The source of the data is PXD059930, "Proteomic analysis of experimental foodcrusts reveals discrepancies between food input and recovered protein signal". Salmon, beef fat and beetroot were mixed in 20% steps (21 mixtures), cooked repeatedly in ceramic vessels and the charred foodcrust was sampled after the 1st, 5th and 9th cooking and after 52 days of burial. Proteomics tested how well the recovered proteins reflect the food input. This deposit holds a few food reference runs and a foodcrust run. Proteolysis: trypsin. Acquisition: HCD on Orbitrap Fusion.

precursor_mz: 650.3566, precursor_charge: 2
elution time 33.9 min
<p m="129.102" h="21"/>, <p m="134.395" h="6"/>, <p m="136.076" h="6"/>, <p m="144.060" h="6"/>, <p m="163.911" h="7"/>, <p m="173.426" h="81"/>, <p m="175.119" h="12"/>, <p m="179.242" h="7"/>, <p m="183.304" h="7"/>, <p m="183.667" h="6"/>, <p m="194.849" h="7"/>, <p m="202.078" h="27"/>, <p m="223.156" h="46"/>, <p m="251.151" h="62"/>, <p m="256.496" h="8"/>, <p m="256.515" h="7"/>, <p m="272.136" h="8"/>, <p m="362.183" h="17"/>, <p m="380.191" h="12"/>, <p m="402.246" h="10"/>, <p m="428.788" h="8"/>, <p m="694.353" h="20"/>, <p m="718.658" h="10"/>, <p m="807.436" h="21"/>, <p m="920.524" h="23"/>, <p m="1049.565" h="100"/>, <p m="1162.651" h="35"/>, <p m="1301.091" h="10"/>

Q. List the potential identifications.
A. HLEIIYEINR - firm, 99%

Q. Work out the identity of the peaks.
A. 1049.565 -> y8+, 251.151 -> b2+, 223.156 -> a2+, 1162.651 -> y9+, 920.524 -> y7+, 807.436 -> y6+, 694.353 -> y5+, 362.183 -> b3-H2O+, 380.191 -> b3+, 175.119 -> y1+, 402.246 -> y3+, 272.136 -> y2-NH3+, 136.076 -> imm Y

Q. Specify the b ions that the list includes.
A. b2 and b3.

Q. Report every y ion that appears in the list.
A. y1, y3, y5, y6, y7, y8 and y9.

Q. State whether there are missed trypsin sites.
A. There are none.